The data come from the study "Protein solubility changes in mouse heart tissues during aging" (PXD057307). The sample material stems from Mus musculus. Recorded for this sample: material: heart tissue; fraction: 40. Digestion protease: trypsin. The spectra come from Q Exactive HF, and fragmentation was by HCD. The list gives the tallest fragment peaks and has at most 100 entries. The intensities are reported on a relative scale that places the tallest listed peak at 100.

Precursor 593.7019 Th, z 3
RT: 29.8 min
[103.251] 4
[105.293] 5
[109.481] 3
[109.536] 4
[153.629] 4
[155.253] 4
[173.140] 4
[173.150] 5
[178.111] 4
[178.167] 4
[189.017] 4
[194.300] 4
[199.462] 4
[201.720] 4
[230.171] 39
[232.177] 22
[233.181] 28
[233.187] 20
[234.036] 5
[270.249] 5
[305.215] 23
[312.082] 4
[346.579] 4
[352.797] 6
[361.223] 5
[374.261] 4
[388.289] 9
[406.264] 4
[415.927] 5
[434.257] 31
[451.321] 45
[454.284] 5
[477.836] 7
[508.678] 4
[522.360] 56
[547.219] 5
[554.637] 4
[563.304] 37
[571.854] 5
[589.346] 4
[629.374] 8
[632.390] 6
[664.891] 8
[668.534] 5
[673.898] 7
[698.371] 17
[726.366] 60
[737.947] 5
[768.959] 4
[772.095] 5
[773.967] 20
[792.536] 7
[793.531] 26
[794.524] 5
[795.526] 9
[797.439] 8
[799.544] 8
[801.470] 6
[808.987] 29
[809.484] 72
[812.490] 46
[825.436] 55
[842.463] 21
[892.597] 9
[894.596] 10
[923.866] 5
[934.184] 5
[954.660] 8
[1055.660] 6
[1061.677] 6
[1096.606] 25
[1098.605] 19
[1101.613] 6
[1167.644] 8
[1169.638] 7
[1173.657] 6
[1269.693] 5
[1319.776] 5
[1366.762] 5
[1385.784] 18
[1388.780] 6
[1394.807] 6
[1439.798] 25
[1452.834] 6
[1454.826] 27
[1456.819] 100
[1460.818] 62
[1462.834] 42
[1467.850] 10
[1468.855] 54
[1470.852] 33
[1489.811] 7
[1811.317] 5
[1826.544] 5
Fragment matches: 451.32 is y1 | 522.36 is y2 | 954.66 is y3 | 477.84 is y3++ | 434.26 is b1 | 563.30 is b2 | 726.37 is b3 | 825.44 is b4 | 629.37 is b5++ | 664.89 is b6++ | 406.26 is a1 | 698.37 is a3 | 797.44 is a4 | 305.22 is cleaved tag
Suggested sequence: (+304.21)-EEYVK(+304.21)AK(+304.21)
ID confidence: 98%
Modifications: a TMTpro tag on the N-terminus, a TMTpro tag on K5 and a TMTpro tag on K7; Formula: C63[13C]21H138N12[15N]6O22; Monoisotopic mass: 1778.0760 Da; Bonds covered: 6 of 6; Protein match: Myosin-6 (Myh6, Q02566); Protein positions: 44-50; Species: Mus musculus